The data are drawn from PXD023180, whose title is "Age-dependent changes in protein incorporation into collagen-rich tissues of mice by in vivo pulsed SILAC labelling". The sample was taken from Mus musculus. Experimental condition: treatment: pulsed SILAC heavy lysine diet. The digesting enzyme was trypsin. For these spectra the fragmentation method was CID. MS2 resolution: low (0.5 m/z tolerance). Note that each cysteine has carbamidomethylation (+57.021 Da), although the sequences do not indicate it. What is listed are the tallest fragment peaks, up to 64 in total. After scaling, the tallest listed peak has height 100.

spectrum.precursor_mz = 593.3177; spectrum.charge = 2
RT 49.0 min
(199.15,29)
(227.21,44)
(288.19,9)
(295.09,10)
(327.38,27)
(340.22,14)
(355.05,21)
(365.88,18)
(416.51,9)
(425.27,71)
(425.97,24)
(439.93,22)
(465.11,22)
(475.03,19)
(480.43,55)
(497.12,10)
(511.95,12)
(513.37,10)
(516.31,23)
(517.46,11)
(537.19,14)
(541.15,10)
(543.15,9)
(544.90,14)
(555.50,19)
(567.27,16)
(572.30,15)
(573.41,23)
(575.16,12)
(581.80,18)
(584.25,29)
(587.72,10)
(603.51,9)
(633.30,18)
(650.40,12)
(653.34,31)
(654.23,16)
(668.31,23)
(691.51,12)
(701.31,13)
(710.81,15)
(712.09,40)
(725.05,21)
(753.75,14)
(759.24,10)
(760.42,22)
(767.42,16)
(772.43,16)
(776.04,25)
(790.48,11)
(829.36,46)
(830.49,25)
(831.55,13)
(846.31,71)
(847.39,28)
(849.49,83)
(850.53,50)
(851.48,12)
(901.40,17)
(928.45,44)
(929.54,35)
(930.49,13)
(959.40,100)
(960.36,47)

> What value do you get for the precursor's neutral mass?
1184.621 Da, i.e. (m/z − 1.00728) × 2.

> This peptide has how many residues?
It has 10 residues.

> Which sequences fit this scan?
LLLSDM[+15.9949]WASK[+6.0201] (prob. 90%) / LLLSDMW[+15.9949]ASK[+6.0201] (prob. 5%)

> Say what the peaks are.
497.12 y4
759.24 y6
846.31 y7
959.40 y8
480.43 y8++
227.21 b2
340.22 b3
928.45 b8-H2O
199.15 a2
584.25 precursor-H2O++
847.39 y7 isotope
960.36 y8 isotope

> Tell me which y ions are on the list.
y4, y6, y7 and y8.

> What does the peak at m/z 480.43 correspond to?
What appears at m/z 480.43 is y8++, namely the last 8 residues (LSDMWASK), charge 2+.

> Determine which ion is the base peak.
The ion observed at m/z 959.40 is y8. It represents the last 8 residues (LSDMWASK), charge 1+.